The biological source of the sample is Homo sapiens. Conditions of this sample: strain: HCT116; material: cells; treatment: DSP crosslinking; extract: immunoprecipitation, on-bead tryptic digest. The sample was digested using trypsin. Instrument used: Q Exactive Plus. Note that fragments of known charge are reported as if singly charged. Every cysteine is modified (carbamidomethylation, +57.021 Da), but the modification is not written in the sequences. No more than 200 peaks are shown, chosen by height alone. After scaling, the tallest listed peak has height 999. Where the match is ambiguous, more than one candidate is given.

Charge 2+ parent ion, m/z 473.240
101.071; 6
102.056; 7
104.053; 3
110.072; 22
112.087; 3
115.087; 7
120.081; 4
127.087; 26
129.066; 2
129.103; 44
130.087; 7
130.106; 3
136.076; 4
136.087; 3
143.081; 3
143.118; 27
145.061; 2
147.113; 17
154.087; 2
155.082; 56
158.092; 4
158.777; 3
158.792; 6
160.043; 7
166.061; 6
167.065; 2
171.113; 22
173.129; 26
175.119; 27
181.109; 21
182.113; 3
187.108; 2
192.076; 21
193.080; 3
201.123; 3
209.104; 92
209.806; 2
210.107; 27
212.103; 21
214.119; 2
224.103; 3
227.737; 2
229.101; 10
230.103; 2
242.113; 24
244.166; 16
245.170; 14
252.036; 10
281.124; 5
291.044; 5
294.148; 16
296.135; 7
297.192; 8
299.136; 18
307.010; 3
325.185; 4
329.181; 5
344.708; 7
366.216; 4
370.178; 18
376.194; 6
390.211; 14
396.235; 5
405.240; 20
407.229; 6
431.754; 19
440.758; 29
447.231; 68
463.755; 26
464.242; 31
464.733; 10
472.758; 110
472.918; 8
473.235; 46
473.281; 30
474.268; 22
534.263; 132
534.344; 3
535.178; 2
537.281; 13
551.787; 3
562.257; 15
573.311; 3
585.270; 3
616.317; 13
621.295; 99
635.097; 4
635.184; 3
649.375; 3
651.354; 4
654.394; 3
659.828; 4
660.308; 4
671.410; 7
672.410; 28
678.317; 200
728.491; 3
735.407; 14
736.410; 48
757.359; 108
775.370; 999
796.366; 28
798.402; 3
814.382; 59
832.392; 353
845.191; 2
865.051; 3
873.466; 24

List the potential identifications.
LGPGSSGGSAR [0.99]

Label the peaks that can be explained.
175.119 is y1 +R, 390.211 is y4 +GSA, 447.231 is y5 +G, 534.263 is y6 +S, 621.295 is y7 +S, 678.317 is y8 +G, 775.370 is y9 +P, 832.392 is y10 +G, 171.113 is b2 +LG, 325.185 is b4 +PG, 158.092 is y1-NH3, 660.308 is y8-H2O, 757.359 is y9-H2O, 814.382 is y10-H2O, 143.118 is a2, 297.192 is a4, 464.733 is p-NH3++, 127.087 is internal GP-CO, 145.061 is internal GS, 155.082 is internal GP, 212.103 is internal GPG, 224.103 is internal PGS-H2O, 242.113 is internal PGS, 299.136 is internal GPGS, 112.087 is Imm-R-NH3

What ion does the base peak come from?
The ion y9 accounts for m/z 775.370: the last 9 residues (PGSSGGSAR), charge 1+.

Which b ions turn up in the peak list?
b2 and b4.